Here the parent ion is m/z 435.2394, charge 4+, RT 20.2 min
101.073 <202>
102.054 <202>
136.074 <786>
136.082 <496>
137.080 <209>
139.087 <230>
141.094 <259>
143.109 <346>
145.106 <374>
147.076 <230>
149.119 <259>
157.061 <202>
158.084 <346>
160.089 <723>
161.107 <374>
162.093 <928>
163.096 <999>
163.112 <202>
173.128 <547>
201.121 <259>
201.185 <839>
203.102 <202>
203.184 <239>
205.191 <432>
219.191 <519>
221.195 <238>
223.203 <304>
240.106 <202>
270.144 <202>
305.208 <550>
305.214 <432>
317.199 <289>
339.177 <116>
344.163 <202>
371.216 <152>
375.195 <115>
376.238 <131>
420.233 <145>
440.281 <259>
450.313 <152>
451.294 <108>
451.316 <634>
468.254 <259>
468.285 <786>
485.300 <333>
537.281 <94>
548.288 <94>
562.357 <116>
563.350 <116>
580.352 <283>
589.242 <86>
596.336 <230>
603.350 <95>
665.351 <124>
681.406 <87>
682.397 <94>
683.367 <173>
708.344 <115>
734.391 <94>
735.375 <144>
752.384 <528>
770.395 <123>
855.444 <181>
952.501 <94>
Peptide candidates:
#1 (+304.21)-YQSSLSSTEK(+304.21)	99%
Modified residues: an iTRAQ 8-plex tag on the N-terminus and an iTRAQ 8-plex tag on K10
Molecular formula: C61[13C]14H124N18[15N]2O26
Precursor error: -7.0 ppm
Organism: Felis catus
Assignments: 136.074: immonium Y | 468.285: b1 | 451.316: y1 | 752.384: b4-H2O | 305.214: whole tag | 580.352: y2 | 440.281: a1 | 596.336: b2 | 137.080: immonium Y isotope | 102.054: immonium E | 683.367: b3 | 665.351: b3-H2O | 770.395: b4 | 562.357: y2-H2O | 952.501: b6-H2O | 681.406: y3

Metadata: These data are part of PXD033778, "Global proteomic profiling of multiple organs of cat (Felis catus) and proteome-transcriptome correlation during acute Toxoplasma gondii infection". organism=Felis catus. Tissue lysed in urea/thiourea, trypsin digestion, 8-plex iTRAQ labelling, SCX into 20 fractions, nanoLC on C18, TripleTOF 5600 data-dependent acquisition. Experimental condition: time: 7 days post-infection. The digestion used trypsin. The peptides were measured on TripleTOF 5600.